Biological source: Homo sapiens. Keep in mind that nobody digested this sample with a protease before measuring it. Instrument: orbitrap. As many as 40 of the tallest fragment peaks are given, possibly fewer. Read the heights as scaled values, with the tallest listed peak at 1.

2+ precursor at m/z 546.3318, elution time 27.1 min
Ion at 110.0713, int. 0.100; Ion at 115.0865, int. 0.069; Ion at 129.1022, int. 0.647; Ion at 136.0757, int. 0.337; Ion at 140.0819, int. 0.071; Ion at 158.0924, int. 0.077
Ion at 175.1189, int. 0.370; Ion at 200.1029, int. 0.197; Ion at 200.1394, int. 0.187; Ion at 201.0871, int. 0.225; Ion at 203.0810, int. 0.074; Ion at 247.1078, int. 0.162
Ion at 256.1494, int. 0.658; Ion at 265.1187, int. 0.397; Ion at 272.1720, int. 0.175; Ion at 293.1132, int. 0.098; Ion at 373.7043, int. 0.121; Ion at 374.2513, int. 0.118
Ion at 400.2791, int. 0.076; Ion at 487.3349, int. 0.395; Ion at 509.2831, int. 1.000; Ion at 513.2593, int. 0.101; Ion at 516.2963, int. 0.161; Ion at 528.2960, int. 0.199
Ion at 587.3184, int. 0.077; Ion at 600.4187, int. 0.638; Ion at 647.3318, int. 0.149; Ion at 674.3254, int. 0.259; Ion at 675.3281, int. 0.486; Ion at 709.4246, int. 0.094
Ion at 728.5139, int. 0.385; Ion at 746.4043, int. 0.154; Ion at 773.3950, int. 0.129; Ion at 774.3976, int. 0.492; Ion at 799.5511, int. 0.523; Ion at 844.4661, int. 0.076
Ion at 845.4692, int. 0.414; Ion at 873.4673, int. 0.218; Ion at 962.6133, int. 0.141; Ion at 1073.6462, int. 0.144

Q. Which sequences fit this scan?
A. EYAKLLAKR
Est. probability: 0.99

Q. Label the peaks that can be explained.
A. 136.0757 = imm. Y, 158.0924 = y1-NH3, 175.1189 = y1, 265.1187 = a2, 293.1132 = b2, 374.2513 = y3, 400.2791 = y7^2, 487.3349 = y4, 587.3184 = b5-H2O, 600.4187 = y5, 728.5139 = y6, 799.5511 = y7, 962.6133 = y8

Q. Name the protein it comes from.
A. Small ribosomal subunit protein eS6 (RPS6, P62753), residues 208 to 216.

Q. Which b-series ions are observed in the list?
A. b2.